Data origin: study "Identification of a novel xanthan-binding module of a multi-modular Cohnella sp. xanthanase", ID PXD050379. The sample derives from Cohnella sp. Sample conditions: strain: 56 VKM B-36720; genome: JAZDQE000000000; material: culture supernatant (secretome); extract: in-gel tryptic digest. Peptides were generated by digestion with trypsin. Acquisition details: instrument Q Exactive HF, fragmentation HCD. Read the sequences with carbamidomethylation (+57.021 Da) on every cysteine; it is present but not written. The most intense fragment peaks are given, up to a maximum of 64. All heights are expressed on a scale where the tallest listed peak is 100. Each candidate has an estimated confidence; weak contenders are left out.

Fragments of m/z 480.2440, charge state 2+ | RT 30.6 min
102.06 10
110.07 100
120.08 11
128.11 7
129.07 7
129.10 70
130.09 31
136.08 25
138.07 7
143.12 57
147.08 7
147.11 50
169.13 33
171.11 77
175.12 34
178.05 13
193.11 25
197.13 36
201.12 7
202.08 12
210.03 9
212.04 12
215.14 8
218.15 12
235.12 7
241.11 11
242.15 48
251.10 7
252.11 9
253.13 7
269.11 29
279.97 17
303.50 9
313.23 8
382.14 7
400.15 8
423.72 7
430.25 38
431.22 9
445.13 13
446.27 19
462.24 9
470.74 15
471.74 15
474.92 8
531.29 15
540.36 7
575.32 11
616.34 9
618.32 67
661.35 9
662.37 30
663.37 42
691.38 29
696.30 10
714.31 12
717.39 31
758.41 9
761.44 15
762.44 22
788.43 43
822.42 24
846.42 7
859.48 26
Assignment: HMMLKDGK
Posterior probability: 95%
Modifications: none | Theoretical neutral mass: 958.4728 Da | Error: +0.6 ppm | Matched intensity: 26% | Observed mass: 958.473 Da | Order not shown by the fragments: L4-G7
Explained peaks: 110.07 [imm(H)] | 129.10 [y1-H2O] | 130.09 [y1-NH3] | 147.11 [y1] | 241.11 [a2] | 269.11 [b2] | 382.14 [b3-H2O] | 400.15 [b3] | 691.38 [y6] | 822.42 [y7]